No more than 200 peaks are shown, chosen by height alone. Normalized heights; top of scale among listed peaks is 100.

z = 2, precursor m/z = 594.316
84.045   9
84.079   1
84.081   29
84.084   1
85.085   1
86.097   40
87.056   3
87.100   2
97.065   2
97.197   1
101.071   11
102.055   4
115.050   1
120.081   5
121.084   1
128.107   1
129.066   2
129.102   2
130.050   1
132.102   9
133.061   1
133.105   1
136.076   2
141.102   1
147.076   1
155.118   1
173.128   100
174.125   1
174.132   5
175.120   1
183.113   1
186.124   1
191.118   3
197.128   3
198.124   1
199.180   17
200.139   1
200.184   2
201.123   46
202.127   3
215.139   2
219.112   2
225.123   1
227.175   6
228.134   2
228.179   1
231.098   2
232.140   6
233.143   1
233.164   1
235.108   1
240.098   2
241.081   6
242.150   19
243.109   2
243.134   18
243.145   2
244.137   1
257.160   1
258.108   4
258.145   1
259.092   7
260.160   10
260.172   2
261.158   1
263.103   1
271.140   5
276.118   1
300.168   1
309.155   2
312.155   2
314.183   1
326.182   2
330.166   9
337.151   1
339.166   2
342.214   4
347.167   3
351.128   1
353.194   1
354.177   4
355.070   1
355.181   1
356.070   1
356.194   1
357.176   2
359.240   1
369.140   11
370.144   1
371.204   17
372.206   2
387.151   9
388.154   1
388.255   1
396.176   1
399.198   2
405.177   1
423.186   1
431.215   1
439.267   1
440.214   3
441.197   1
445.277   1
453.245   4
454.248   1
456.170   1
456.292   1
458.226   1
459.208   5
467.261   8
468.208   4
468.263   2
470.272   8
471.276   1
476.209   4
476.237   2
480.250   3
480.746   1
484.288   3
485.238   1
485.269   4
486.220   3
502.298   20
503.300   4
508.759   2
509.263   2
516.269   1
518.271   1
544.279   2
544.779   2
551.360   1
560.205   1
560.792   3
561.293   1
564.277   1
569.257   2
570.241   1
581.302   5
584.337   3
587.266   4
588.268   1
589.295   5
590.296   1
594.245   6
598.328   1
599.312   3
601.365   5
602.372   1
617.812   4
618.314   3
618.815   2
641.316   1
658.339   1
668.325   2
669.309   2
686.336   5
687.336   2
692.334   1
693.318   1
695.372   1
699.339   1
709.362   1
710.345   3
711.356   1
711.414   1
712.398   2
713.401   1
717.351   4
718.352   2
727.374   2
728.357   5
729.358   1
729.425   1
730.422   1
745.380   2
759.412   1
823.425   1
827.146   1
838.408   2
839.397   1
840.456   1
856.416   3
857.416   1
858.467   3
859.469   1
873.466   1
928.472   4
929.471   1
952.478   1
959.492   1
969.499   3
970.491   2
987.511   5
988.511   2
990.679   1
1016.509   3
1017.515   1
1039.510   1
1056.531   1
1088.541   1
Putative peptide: SLEEQVK(gg)QL
Assignment confidence: 0.99
Matched intensity: 64%
Bond coverage: 7 of 8
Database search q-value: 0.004
From protein: Paramyosin (unc-15, P10567)
Residues: 713-721
Species: Caenorhabditis elegans
Observed mass: 1186.617 Da
Cleavage: one end was not made by the enzyme
Order not fixed by the main ion series: S1-L2
Ion assignments: 84.05 immonium E-H2O | 86.10 immonium L/I | 87.10 immonium L/I isotope | 101.07 immonium Q | 102.06 immonium E | 132.10 y_1 | 133.11 y_1 isotope | 173.13 a_2 | 174.13 a_2 isotope | 183.11 b_2-H2O | 200.14 int. QV-CO | 201.12 b_2 | 202.13 b_2 isotope | 228.13 int. QV | 231.10 int. EE-CO | 240.10 int. EQ-H2O | 241.08 int. EE-H2O | 242.15 y_2-H2O | 243.13 y_2-NH3 | 244.14 y_2-NH3 isotope | 258.11 int. EQ | 259.09 int. EE | 260.16 y_2 | 312.16 b_3-H2O | 330.17 b_3 | 339.17 int. EQV-H2O | 342.21 int. VK(gg) | 357.18 int. EQV | 369.14 int. EEQ-H2O | 370.14 int. EEQ-H2O isotope | 371.20 int. K(gg)Q | 372.21 int. K(gg)Q isotope | 387.15 int. EEQ | 388.15 int. EEQ isotope | 431.22 a_4 | 441.20 b_4-H2O | 459.21 b_4 | 470.27 int. QVK(gg) | 471.28 int. QVK(gg) isotope | 484.29 y_3-H2O | 485.27 y_3-NH3 | 486.22 int. EEQV | 502.30 y_3 | 503.30 y_3 isotope | 569.26 b_5-H2O | 570.24 b_5-NH3 | 584.34 y_4-NH3 | 587.27 b_5 | 588.27 b_5 isotope | 598.33 int. QVK(gg)Q | 599.31 int. EQVK(gg) | 601.37 y_4 | 602.37 y_4 isotope | 658.34 a_6 | 668.33 b_6-H2O | 669.31 b_6-NH3 | 686.34 b_6 | 687.34 b_6 isotope | 712.40 y_5-NH3 | 713.40 y_5-NH3 isotope | 729.43 y_5 | 730.42 y_5 isotope | 840.46 y_6-H2O | 858.47 y_6 | 859.47 y_6 isotope | 928.47 b_7 | 929.47 b_7 isotope | 969.50 y_7-H2O | 987.51 y_7 | 988.51 y_7 isotope | 1039.51 b_8-NH3 | 1056.53 b_8

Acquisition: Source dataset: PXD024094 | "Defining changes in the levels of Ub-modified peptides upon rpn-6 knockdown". The biological material was derived from Caenorhabditis elegans. Study of how proteasome loss changes ubiquitinated peptides in young adult Caenorhabditis elegans. Day-5 adult worms were fed control vector RNAi or rpn-6 RNAi, and diGly-modified peptides were enriched and quantified label-free. Recorded for this sample: material: whole worms; genotype: wild type; time: day 5 of adulthood; extract: diGly (K-ε-GG) peptide enrichment; treatment: rpn-6 RNAi. Cleavage enzyme: trypsin. The measurements used Q Exactive HF as the mass spectrometer and HCD for fragmentation.